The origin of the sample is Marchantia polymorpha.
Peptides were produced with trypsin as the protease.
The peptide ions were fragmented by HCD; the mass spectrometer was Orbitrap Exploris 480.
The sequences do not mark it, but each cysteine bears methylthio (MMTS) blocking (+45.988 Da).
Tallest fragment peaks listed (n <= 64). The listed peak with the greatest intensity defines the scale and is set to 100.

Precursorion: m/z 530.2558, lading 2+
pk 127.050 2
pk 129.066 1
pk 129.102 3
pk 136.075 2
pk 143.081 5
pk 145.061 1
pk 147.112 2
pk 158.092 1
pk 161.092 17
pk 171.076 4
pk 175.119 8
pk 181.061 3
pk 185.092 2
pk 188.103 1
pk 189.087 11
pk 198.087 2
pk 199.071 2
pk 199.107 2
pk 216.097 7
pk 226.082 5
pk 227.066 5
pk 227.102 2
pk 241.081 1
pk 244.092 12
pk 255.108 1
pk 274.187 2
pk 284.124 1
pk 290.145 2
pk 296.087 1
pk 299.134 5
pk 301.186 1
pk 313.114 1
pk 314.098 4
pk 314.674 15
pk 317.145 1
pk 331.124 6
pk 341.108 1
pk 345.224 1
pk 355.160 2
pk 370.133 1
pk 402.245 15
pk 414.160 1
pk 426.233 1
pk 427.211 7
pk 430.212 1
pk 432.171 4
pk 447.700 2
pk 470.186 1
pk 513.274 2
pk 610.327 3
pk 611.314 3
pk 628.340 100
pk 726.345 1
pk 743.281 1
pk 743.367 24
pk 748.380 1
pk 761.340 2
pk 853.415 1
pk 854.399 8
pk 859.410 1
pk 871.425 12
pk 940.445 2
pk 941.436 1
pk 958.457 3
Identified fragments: internal-GA 129.066, y1-NH3 158.092, a2 161.092, b2-H2O 171.076, y1 175.119, internal-SQ-CO 188.103, b2 189.087, internal-SQ-H2O 198.087, internal-PE-CO 199.107, internal-SQ 216.097, internal-PE 227.102, internal-QD 244.092, y2 274.187, internal-PEG 284.124, b3-H2O 299.134, internal-SQD-H2O 313.114, y6++ 314.674, b3 317.145, internal-SQD 331.124, y3 345.224, internal-PEGA 355.160, y4 402.245, b4-H2O 414.160, y8-H2O++ 427.211, b4 432.171, internal-QDPE 470.186, y5-H2O 513.274, y6-H2O 610.327, y6-NH3 611.314, y6 628.340, y7-NH3 726.345, y7 743.367, y8-H2O 853.415, y8-NH3 854.399, y8 871.425, y9-H2O 940.445, y9-NH3 941.436, y9 958.457
Putative peptide: TSQDPEGAVR - confident
Monoisotopic mass: 1058.4993 Da | Backbone bonds with an ion: 8 of 9 | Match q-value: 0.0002 | Cleavage: one end was not made by the enzyme